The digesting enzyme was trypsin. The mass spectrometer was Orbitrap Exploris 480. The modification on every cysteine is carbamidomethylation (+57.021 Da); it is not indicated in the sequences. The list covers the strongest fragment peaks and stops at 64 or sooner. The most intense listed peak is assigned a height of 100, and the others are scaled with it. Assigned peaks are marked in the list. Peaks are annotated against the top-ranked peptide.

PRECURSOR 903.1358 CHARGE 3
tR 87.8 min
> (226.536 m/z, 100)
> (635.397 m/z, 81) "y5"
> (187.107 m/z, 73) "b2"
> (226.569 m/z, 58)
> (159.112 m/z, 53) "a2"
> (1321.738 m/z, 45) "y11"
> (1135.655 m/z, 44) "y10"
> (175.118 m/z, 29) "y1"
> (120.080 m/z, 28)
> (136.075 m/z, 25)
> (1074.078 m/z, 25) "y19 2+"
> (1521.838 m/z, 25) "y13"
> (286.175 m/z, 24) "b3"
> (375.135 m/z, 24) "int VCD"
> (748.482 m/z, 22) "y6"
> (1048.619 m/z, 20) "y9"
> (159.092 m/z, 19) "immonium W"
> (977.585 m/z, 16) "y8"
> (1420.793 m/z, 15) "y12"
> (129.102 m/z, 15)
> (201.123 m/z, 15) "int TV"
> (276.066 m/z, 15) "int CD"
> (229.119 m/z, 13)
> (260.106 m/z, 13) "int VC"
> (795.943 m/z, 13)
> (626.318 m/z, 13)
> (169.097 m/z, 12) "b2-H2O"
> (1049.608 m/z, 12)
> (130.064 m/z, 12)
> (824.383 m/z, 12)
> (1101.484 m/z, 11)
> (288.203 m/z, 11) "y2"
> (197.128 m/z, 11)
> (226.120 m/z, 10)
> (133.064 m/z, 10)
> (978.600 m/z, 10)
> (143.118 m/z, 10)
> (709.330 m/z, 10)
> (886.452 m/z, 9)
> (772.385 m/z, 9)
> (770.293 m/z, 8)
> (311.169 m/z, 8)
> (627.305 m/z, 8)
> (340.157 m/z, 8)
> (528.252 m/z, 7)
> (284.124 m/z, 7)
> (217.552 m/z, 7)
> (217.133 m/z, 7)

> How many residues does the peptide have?
Length: 24 residues.

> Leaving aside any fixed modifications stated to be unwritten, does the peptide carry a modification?
No reportable modification.

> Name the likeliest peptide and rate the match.
SVVCDPTGEQITVWSATQIPHILR, 99%

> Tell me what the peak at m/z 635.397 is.
For m/z 635.397, the assignment is y5: the last 5 residues (PHILR), charge 1+.

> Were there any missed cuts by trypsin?
No missed sites.

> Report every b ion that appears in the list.
b2 and b3.

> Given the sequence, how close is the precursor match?
The error is +2.1 ppm relative to the theoretical m/z of 903.1339.